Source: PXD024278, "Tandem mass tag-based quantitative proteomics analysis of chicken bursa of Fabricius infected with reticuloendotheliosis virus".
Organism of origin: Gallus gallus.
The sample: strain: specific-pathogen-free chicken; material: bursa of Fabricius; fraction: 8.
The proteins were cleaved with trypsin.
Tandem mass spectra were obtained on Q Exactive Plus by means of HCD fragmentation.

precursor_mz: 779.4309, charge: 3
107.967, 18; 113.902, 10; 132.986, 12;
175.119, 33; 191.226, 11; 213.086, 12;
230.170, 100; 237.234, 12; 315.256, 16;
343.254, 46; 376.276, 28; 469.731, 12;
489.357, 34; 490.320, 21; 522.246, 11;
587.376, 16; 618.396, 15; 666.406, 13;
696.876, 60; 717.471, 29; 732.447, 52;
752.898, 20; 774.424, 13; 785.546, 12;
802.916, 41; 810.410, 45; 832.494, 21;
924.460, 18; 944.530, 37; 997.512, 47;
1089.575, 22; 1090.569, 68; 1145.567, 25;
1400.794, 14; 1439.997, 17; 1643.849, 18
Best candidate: [+229.1629]-LFLEPDVINPDDVELK[+229.1629], carrying a sodium ion in place of a proton (+21.982 Da) at an undetermined site
Reliability: 90%
Protein: Flap endonuclease 1 (FEN1, Q5ZLN4)
Location: 282-297
Species: Gallus gallus
Precursor neutral mass: 2335.271 Da
Fragment annotation:
107.967, 18 unknown; 113.902, 10 unknown; 132.986, 12 unknown;
175.119, 33 unknown; 191.226, 11 unknown; 213.086, 12 PD internal;
230.170, 100 cleaved tag; 237.234, 12 unknown; 315.256, 16 a1;
343.254, 46 b1; 376.276, 28 y1; 469.731, 12 unknown;
489.357, 34 y2; 490.320, 21 b2; 522.246, 11 unknown;
587.376, 16 unknown; 618.396, 15 y3; 666.406, 13 unknown;
696.876, 60 y10++; 717.471, 29 y4; 732.447, 52 b4;
752.898, 20 unknown; 774.424, 13 unknown; 785.546, 12 unknown;
802.916, 41 y12++; 810.410, 45 unknown; 832.494, 21 y5;
924.460, 18 unknown; 944.530, 37 b6; 997.512, 47 y15++;
1089.575, 22 unknown; 1090.569, 68 unknown; 1145.567, 25 unknown;
1400.794, 14 unknown; 1439.997, 17 unknown; 1643.849, 18 unknown